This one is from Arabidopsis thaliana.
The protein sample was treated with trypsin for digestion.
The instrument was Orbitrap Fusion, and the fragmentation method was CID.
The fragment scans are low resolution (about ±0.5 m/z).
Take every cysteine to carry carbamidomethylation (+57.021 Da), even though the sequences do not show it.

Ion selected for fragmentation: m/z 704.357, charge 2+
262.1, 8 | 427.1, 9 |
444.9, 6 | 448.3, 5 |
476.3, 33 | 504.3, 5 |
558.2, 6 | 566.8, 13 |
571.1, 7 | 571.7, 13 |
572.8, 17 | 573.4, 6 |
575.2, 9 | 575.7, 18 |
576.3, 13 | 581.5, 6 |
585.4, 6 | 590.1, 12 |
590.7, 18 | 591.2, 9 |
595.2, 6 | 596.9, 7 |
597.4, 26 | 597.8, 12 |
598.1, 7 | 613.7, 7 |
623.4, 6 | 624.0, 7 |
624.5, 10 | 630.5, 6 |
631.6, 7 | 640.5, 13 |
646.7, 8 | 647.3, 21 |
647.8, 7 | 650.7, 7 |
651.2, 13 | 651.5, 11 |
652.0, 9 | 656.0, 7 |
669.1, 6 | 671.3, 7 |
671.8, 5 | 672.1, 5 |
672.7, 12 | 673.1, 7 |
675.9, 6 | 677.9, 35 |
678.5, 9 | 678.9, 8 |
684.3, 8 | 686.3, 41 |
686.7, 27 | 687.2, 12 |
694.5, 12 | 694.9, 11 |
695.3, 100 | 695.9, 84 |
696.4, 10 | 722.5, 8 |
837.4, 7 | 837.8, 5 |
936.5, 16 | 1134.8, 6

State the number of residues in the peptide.
Peptide length = 12 residues.

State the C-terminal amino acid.
Lysine [K].

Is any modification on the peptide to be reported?
None.

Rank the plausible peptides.
- CPTIVDHHTISK (secure, 99%)

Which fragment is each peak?
- y4, 448.3
- y5, 585.4
- y6, 722.5
- y7, 837.8
- y8, 936.5
- y10 2+, 576.3
- y11 2+, 624.5
- b5, 571.7
- b6, 686.3
- parent-H2O 2+, 695.3

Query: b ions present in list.
b5 and b6.

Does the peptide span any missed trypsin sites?
There are none.